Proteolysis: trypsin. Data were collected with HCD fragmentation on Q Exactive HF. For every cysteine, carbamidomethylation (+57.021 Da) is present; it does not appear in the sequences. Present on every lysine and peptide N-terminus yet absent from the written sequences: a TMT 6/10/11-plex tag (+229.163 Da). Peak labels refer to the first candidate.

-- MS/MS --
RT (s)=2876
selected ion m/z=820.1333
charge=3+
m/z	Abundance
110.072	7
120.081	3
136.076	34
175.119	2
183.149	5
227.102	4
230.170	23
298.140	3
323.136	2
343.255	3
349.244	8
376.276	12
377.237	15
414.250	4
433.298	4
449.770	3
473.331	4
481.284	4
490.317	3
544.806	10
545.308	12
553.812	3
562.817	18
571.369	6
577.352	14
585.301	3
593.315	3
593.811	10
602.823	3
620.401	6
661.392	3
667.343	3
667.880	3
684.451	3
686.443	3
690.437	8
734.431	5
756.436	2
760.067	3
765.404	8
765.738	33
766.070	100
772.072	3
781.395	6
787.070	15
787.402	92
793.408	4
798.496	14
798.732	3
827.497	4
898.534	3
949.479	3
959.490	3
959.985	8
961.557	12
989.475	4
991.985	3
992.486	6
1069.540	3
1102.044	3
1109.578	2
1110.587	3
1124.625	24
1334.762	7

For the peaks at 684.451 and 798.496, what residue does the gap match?
The difference is 114.045, which corresponds to asparagine (N), residue mass 114.043.

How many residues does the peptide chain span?
Residues: 17.

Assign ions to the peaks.
376.276 y1 +K, 490.317 y2 +N, 577.352 y3 +S, 690.437 y4 +L, 827.497 y5 +H, 414.250 y5(2+), 898.534 y6 +A, 449.770 y6(2+), 562.817 y8(2+) +PE, 667.880 y10(2+) +PI, 343.255 b1 +I, 571.369 b3 +ID, 684.451 b4 +I, 798.496 b5 +N, 961.557 b6 +Y, 1124.625 b7 +Y, 1334.762 b9 +PI, 553.812 y8-H2O(2+), 298.140 internal-PEA, 110.072 H immonium, 136.076 Y immonium, 230.170 cleaved tag

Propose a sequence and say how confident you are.
IIDINYYPIPEAHLSNK
Estimated probability: 99%
Other possibilities: nothing close

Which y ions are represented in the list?
y1, y2, y3, y4, y5, y6, y8 and y10.

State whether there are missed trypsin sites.
Missed cleavages: none.

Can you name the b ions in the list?
b1, b3, b4, b5, b6, b7 and b9.